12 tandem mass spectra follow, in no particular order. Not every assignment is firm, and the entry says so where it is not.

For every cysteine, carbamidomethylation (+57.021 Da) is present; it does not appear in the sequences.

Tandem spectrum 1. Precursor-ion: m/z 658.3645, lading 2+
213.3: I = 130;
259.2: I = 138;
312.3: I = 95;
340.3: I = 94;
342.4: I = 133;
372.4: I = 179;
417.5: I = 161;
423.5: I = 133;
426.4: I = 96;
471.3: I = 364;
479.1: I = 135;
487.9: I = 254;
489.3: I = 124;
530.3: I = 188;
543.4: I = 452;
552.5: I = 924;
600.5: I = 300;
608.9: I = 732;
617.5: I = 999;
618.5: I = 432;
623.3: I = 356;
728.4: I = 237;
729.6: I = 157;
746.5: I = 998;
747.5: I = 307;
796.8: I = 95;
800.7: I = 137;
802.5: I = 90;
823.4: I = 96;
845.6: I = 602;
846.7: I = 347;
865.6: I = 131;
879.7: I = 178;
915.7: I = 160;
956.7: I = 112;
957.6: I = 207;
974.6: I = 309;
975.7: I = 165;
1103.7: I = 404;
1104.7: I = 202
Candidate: VLEEVESLNRK, probability 0.99
Chemical formula: C56H98N16O20 | Intensity explained: 75% | Cleavages seen: 8 of 10 | From protein: Integrator complex subunit 7 (Ints7, Q7TQK1) | Organism: Mus musculus
Assignments:
213.3: b2
342.4: b3
417.5: y3
423.5: y7^2
471.3: b4
479.1: y8-18^2
487.9: y8^2
530.3: y4
552.5: y9^2 or b5-18
608.9: y10^2
617.5: y5
618.5: y5 isotope
728.4: y6-18
746.5: y6
747.5: y6 isotope
845.6: y7
846.7: y7 isotope
956.7: y8-18
957.6: y8-17
974.6: y8
975.7: y8 isotope
1103.7: y9
1104.7: y9 isotope

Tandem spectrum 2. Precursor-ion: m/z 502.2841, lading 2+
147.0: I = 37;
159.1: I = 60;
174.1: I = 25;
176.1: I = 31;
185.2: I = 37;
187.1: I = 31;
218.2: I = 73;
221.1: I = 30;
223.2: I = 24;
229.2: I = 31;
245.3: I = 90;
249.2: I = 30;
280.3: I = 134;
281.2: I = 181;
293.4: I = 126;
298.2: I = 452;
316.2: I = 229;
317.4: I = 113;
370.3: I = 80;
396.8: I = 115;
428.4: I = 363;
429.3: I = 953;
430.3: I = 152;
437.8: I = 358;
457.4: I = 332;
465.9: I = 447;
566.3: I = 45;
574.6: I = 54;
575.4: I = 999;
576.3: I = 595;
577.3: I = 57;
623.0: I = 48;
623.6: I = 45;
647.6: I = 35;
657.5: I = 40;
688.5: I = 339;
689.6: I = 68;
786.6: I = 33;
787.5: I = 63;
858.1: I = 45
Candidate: (+42.01)-SWLFPLAK, probability 0.99
Chemical formula: C51H74N10O11 | Intensity explained: 59% | Cleavages seen: 6 of 7 | From protein: Vacuolar protein sorting-associated protein 37A (Vps37a, Q8CHS8) | Organism: Mus musculus
Assignments:
147.0: y1
159.1: imm W
218.2: y2
298.2: b2-18
316.2: b2
428.4: y4
429.3: b3
430.3: b3 isotope
437.8: y7^2
575.4: y5
688.5: y6
689.6: y6 isotope
786.6: b6

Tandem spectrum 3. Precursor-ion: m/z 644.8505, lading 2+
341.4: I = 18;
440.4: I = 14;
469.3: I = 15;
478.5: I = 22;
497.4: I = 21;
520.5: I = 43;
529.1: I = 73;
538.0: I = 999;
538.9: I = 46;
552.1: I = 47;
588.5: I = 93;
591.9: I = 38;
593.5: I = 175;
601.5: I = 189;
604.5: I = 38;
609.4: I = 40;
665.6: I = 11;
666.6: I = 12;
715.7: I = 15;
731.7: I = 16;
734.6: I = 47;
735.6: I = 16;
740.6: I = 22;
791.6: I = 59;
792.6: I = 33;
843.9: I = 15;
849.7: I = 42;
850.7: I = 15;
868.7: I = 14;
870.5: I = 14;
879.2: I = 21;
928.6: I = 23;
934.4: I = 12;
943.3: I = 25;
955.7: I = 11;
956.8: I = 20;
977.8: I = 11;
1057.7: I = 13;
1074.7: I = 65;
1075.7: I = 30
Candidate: ITPQDKQTMVK, probability 0.99
Chemical formula: C55H97N15O18S | Intensity explained: 55% | Cleavages seen: 4 of 10 | From protein: Sorting nexin-9 (Snx9, Q91VH2) | Organism: Mus musculus
Assignments:
478.5: y4
538.0: y9^2
588.5: y10^2 or y5-18
734.6: y6
735.6: y6 isotope
849.7: y7
850.7: y7 isotope
1074.7: y9
1075.7: y9 isotope

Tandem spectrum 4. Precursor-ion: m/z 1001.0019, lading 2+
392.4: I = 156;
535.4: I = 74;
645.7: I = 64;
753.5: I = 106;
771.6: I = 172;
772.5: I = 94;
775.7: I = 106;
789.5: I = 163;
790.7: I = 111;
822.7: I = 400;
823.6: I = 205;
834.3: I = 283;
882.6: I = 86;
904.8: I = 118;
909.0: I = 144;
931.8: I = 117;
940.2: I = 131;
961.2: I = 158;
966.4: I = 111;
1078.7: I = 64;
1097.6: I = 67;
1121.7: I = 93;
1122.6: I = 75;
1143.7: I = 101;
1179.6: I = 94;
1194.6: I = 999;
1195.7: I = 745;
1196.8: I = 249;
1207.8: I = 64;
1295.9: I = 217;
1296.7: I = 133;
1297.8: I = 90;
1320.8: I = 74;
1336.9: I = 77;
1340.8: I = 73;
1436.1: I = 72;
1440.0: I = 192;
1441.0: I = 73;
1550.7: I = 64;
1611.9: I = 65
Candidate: SVDIFGSTPFQPFSVSASK, probability 0.90
Chemical formula: C92H137N21O29 | Intensity explained: 55% | Cleavages seen: 6 of 18 | From protein: BMP-2-inducible protein kinase (Bmp2k, Q91Z96) | Organism: Mus musculus
Assignments:
392.4: y4
789.5: b8-18
822.7: y8
823.6: y8 isotope
904.8: b9
1097.6: y10
1179.6: b11
1194.6: y11
1195.7: y11 isotope
1295.9: y12
1296.7: y12 isotope
1440.0: y14
1441.0: y14 isotope

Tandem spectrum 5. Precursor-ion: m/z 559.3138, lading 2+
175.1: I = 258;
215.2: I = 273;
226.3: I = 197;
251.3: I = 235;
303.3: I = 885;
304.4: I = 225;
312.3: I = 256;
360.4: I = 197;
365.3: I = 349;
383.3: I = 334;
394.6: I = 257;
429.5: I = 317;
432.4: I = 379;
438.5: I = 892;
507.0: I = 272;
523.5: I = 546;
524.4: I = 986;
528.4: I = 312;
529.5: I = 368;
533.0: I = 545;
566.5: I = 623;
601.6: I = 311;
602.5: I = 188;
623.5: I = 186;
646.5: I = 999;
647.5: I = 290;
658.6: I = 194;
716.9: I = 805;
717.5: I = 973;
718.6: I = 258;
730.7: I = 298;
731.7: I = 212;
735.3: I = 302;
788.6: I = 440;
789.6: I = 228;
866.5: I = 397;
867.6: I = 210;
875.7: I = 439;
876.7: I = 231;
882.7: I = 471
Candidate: ELSAATLEKR, probability 0.99
Chemical formula: C47H84N14O17 | Intensity explained: 44% | Cleavages seen: 7 of 9 | From protein: Surfeit locus protein 6 (Surf6, P70279) | Organism: Mus musculus
Assignments:
175.1: y1
215.2: a2
303.3: y2
312.3: b3-18
383.3: b4-18
432.4: y3
438.5: y8^2
646.5: y5
647.5: y5 isotope
717.5: y6
718.6: y6 isotope
788.6: y7
789.6: y7 isotope
875.7: y8
876.7: y8 isotope

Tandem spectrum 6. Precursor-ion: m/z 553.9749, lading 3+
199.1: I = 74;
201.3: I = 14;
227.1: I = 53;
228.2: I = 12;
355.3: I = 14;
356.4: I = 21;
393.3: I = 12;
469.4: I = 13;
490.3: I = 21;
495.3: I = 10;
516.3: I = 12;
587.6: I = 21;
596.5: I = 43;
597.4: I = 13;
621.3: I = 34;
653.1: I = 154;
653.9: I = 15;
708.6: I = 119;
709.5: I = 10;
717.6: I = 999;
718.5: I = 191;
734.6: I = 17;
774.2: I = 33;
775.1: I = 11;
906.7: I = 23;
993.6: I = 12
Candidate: LLKQQSDILEM(+15.99)VAR, probability 0.90
Chemical formula: C71H126N20O23S | Intensity explained: 69% | Cleavages seen: 4 of 13
Assignments:
199.1: a2
227.1: b2
621.3: y5
653.1: y11^2
717.6: y12^2
774.2: y13^2

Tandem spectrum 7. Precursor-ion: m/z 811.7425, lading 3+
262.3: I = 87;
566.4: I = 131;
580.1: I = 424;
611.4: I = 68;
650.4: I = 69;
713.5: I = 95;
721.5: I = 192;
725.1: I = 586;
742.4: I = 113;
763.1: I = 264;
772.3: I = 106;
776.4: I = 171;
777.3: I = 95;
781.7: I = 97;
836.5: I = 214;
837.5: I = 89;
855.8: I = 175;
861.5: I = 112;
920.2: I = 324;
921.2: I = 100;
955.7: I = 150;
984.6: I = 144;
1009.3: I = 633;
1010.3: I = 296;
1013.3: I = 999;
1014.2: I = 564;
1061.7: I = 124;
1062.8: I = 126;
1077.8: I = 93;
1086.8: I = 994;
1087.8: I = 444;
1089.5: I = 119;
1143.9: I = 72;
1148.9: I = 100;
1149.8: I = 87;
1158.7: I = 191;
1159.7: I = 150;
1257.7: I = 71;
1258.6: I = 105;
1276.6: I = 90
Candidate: FNFGEEEFKFPPKDGFVALSK, probability 0.99
Chemical formula: C117H165N25O32 | Intensity explained: 56% | Cleavages seen: 9 of 20 | From protein: ATP-dependent RNA helicase DDX1 (Ddx1, Q91VR5) | Organism: Mus musculus
Assignments:
262.3: b2
580.1: y11^2
721.5: y7
725.1: y19^3
763.1: y20^3 or b20^3
836.5: y8
837.5: y8 isotope
855.8: y15^2
920.2: y16^2
984.6: y17^2
1013.3: y18^2
1061.7: y10
1077.8: y19-18^2
1086.8: y19^2
1158.7: y11
1159.7: y11 isotope
1257.7: b10-18

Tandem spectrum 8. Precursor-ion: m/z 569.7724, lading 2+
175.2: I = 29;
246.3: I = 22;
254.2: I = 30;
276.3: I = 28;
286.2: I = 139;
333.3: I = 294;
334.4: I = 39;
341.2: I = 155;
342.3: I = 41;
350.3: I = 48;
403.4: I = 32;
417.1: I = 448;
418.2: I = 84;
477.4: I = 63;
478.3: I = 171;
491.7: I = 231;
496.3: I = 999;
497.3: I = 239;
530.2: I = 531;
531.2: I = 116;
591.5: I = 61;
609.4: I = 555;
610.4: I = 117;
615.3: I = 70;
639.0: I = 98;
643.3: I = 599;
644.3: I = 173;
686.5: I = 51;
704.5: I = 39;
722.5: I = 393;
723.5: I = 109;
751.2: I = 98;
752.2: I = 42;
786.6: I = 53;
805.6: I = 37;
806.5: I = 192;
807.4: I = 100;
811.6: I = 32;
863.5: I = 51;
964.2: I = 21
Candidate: SEAELEFASR, probability 0.90
Chemical formula: C48H75N13O19 | Intensity explained: 45% | Cleavages seen: 4 of 9
Assignments:
175.2: y1
333.3: y3
417.1: b4
418.2: b4 isotope
530.2: b5
531.2: b5 isotope
609.4: y5
610.4: y5 isotope
704.5: y6-18
722.5: y6
723.5: y6 isotope
806.5: b7
807.4: b7 isotope

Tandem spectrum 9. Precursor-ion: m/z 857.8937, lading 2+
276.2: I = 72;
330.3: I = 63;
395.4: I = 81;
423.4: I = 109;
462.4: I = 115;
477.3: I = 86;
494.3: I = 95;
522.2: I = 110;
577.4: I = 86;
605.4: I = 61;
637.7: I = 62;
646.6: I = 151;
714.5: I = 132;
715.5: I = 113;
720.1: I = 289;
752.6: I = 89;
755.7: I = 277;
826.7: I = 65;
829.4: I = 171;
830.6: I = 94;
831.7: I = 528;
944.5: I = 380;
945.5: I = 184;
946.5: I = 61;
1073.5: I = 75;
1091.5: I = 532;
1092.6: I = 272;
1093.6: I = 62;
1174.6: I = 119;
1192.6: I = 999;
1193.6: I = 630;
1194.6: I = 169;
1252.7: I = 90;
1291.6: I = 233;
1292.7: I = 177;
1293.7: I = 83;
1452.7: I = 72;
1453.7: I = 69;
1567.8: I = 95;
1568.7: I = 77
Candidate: EFEKDKADDDVFEK, probability 0.90; GFAFVTFDDHDTVDK selected as M+1, probability 0.05
The evidence is split between these peptides.
Chemical formula: C75H111N17O29 | Intensity explained: 16% | Cleavages seen: 5 of 13 | From protein: Eukaryotic translation initiation factor 4 gamma 3 (Eif4g3, Q80XI3) | Organism: Mus musculus
Assignments, taking the likeliest candidate:
276.2: y2
423.4: y3
522.2: y4
646.6: y11-18^2
720.1: y12^2
752.6: y6
1291.6: y11-18
1567.8: y13-18

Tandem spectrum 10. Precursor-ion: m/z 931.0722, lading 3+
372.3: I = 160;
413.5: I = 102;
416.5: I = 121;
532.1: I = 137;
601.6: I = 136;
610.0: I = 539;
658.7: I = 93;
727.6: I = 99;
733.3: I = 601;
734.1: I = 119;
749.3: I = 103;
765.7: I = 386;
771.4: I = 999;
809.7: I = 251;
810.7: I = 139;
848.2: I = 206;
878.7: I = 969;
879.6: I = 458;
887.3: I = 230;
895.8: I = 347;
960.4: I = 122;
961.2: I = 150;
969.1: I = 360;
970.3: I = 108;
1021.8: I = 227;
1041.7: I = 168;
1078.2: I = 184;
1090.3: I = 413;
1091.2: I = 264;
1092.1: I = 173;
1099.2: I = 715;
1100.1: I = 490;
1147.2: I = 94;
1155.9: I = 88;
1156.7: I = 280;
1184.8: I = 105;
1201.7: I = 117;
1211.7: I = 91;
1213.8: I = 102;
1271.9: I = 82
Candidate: YSDDNPYYNYYDTYERPRPGSR, probability 0.90
Chemical formula: C124H167N33O42 | Intensity explained: 42% | Cleavages seen: 9 of 21 | From protein: Protein-lysine 6-oxidase (Lox, P28301) | Organism: Mus musculus
Assignments:
413.5: y7^2
416.5: y4
610.0: y10^2
733.3: y17^3
749.3: y12^2
771.4: y18^3
809.7: y19^3
887.3: y14^2
969.1: y15^2
1041.7: y16-18^2
1099.2: y17^2
1147.2: y18-18^2
1155.9: y18^2
1213.8: y19^2

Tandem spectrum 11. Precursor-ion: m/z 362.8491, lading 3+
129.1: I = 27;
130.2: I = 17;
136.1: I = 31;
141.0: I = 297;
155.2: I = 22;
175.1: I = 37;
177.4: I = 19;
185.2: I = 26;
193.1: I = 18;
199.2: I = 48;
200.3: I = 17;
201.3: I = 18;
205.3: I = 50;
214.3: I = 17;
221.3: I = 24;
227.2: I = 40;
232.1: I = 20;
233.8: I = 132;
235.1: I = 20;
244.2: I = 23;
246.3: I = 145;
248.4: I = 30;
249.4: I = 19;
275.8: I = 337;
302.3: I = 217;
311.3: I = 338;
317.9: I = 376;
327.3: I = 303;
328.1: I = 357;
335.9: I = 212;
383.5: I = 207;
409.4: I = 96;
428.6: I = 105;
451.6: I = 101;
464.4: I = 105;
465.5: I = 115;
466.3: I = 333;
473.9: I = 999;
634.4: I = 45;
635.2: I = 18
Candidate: EPAAPPDPHR, probability 0.40; something unlisted, probability 0.60
Assignments:
175.1: y1
199.2: a2
205.3: y3^2
227.2: b2
233.8: b5^2
302.3: y5-18^2
311.3: y5^2
409.4: y3
466.3: b5

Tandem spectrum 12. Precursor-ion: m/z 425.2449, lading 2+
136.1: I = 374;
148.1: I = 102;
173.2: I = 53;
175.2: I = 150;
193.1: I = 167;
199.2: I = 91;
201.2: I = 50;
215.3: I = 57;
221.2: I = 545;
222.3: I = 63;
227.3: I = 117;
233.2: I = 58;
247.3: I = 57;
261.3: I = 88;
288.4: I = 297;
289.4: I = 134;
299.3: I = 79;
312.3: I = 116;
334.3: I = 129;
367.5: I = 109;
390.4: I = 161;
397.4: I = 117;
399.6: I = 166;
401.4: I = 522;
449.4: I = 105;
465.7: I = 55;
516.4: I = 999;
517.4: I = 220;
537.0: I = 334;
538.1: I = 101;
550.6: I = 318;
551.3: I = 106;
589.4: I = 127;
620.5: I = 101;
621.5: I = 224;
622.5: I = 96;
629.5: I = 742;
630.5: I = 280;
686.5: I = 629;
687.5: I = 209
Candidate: YGLDILR, probability 0.50; YGLDLLR, probability 0.50
The sequence fits with Ile and with Leu.
Assignments, taking the likeliest candidate:
175.2: y1
221.2: b2
288.4: y2
334.3: b3
401.4: y3
449.4: b4
516.4: y4
517.4: y4 isotope
629.5: y5
630.5: y5 isotope
686.5: y6
687.5: y6 isotope

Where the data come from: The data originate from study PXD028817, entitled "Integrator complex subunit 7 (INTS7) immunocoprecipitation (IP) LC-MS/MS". The analysed material came from Mus musculus. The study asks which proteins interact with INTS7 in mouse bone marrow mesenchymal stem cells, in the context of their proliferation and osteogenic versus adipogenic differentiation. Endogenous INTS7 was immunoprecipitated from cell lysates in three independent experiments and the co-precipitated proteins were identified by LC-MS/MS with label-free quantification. The digestion used trypsin. Instrument = LTQ Orbitrap Velos. Fragment masses are of low resolution, good to about 0.5 m/z.